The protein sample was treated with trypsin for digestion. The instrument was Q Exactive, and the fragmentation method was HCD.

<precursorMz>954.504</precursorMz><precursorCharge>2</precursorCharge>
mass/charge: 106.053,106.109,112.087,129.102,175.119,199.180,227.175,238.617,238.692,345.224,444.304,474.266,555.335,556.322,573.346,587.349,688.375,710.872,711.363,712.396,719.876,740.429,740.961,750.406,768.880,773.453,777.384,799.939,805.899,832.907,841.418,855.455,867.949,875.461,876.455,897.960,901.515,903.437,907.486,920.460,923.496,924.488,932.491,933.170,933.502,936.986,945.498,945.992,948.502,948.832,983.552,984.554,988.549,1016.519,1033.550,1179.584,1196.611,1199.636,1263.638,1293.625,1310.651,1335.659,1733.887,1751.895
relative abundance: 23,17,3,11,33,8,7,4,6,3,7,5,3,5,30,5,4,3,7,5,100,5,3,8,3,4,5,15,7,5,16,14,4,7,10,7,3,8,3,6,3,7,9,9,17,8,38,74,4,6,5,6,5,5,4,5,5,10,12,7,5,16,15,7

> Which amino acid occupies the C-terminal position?
Arginine, i.e. R.

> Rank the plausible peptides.
ILAGDKNYITMDELRR (prob. 0.99)

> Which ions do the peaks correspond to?
y1 at 175.12; y3 at 444.30; y4 at 573.35; y5 at 688.38; y7 at 920.46; y8 at 1033.55; y9 at 1196.61; y10 at 1310.65; y11²⁺ at 719.88; y12²⁺ at 777.38; y13²⁺ at 805.90; y14²⁺ at 841.42; y15²⁺ at 897.96; b2 at 227.18; b7 at 712.40; b8 at 875.46; b9 at 988.55; b12 at 1335.66; b15 at 1733.89; y4-H2O at 555.34; y4-NH3 at 556.32; y7-NH3 at 903.44; y8-NH3 at 1016.52; y9-NH3 at 1179.58; y10-NH3 at 1293.63; y11-H2O²⁺ at 710.87; y11-NH3²⁺ at 711.36; y12-NH3²⁺ at 768.88; y14-NH3²⁺ at 832.91; a2 at 199.18; precursor-H2O²⁺ at 945.50; precursor-NH3²⁺ at 945.99; immonium R-NH3 at 112.09

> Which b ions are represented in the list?
b2, b7, b8, b9, b12 and b15.